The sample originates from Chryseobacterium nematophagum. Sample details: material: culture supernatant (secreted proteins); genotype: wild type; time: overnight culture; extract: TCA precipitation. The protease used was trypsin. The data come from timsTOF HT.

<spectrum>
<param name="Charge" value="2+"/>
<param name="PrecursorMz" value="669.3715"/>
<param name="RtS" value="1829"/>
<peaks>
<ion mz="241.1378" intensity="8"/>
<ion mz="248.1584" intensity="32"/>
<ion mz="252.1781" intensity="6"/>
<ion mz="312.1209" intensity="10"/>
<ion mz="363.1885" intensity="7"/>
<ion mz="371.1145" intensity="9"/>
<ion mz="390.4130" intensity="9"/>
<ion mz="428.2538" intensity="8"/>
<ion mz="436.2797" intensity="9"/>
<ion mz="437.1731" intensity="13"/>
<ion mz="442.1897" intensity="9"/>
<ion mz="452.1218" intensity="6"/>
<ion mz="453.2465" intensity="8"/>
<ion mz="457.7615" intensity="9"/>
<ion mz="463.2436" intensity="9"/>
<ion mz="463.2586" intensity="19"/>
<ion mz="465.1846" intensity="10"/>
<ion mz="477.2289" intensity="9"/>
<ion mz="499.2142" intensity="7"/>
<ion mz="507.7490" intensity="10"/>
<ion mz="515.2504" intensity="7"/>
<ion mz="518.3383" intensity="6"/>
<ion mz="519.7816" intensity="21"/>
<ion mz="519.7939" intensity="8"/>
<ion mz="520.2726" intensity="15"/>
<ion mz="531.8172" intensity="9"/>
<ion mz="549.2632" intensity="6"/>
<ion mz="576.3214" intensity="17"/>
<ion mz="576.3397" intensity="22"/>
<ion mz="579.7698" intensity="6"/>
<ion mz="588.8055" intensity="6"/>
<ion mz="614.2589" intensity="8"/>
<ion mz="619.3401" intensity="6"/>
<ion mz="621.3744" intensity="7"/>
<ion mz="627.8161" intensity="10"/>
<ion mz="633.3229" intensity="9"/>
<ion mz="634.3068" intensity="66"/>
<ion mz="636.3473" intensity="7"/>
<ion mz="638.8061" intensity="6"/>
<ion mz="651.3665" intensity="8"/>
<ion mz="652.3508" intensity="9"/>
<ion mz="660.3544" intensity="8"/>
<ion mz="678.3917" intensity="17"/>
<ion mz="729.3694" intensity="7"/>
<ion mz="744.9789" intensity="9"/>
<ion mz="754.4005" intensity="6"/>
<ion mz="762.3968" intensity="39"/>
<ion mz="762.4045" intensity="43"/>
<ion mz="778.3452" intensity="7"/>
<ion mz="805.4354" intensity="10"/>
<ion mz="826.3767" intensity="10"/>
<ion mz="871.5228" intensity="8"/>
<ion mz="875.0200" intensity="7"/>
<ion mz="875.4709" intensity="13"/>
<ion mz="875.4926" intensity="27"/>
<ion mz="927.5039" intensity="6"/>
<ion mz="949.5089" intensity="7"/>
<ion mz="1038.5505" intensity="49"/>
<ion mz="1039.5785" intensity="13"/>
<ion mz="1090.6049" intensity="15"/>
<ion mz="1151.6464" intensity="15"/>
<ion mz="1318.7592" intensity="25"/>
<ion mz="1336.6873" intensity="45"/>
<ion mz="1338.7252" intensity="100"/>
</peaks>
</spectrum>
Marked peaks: 248.1584 y(2) | 363.1885 y(3) | 634.3068 y(6) | 762.3968 y(7) | 875.4926 y(8) | 1038.5505 y(9) | 519.7816 y(9)++ | 1151.6464 y(10) | 576.3214 y(10)++ | 463.2586 b(4) | 576.3397 b(5) | 660.3544 parent-H2O++ | 518.3383 int. IYIK
Match: SVIYIKGN[Deamidated]VDTK 70%
Observed mass: 1336.728 Da